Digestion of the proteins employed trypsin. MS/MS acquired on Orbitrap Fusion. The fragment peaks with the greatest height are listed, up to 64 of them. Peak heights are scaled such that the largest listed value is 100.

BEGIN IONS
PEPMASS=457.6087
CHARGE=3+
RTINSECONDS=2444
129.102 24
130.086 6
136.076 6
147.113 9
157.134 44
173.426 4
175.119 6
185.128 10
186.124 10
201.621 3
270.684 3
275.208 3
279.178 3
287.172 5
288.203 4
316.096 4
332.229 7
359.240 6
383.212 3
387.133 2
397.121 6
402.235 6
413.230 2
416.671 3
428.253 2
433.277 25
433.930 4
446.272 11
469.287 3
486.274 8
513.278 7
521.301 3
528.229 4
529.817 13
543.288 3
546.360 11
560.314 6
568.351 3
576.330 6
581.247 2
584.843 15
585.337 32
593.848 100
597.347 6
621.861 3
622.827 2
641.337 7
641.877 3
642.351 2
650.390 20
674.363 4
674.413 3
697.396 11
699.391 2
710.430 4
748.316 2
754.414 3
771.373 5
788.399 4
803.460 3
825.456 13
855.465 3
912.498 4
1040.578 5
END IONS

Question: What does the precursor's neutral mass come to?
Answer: Result 1369.804 Da; calc: (m/z − 1.00728) × 3.

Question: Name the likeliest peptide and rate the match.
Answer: ALQRVEQITGKK - 99%

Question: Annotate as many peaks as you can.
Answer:
y1 147.113
y2 275.208
y3 332.229
y4 433.277
y5 546.360
y6 674.413
y7 803.460
y7^2+ 402.235
y9^2+ 529.817
y10^2+ 593.848
y11^2+ 650.390
y11^3+ 433.930
b2 185.128
b4 469.287
b5 568.351
b6 697.396
b7 825.456
b7^2+ 413.230
y1-H2O 129.102
y1-NH3 130.086
y9-NH3^2+ 521.301
y10-H2O^2+ 584.843
y10-NH3^2+ 585.337
y11-NH3^2+ 641.877
a2 157.134
GK internal 186.124
TGK internal 287.172
QRVE internal 513.278